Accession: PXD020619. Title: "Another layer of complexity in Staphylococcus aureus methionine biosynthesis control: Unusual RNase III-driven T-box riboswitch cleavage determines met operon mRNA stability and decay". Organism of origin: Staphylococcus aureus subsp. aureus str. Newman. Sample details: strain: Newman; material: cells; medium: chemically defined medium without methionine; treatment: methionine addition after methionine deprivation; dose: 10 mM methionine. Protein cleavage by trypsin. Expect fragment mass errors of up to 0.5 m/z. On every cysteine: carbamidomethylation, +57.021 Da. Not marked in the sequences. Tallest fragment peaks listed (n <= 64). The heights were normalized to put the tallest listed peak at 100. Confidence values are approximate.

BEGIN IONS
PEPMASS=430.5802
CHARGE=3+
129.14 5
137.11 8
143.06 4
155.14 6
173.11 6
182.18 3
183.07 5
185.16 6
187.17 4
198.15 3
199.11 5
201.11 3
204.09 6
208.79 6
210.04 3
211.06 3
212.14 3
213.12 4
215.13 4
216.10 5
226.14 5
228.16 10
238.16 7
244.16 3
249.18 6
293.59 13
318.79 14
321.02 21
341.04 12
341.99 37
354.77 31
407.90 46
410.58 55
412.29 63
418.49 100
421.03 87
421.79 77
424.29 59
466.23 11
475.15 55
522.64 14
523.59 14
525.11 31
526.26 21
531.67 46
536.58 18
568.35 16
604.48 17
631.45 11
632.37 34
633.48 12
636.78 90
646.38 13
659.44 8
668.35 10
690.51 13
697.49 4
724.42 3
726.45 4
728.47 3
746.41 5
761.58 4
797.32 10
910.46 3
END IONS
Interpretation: QVIESEELK[Label:13C(6)15N(2)]AK[Label:13C(6)15N(2)]
Confidence: 0.99
Close rivals: nothing close
Modified residues: a heavy SILAC label on K9 and a heavy SILAC label on K11
Molecular formula: C43[13C]12H96N10[15N]4O20
Calculated monoisotopic mass: 1288.7209 Da
Error: -1.7 ppm
Explained intensity: 23%
Cleavages seen: 7 of 10
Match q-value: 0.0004
Species: Staphylococcus aureus
Order not fixed by the main ion series: Q1-V2, S5-E6, L8-K9
Annotated peaks:
y8++ or y4: 475.15
y7++: 410.58
y9++: 531.67
y5: 604.48
b10++: 568.35
b3: 341.04
y8-H2O++: 466.23
b6-H2O: 668.35
b7-H2O: 797.32
b2: 228.16
y1-H2O: 137.11
y4++: 238.16
y1: 155.14
y2: 226.14
b8-H2O: 910.46
b2-NH3: 211.06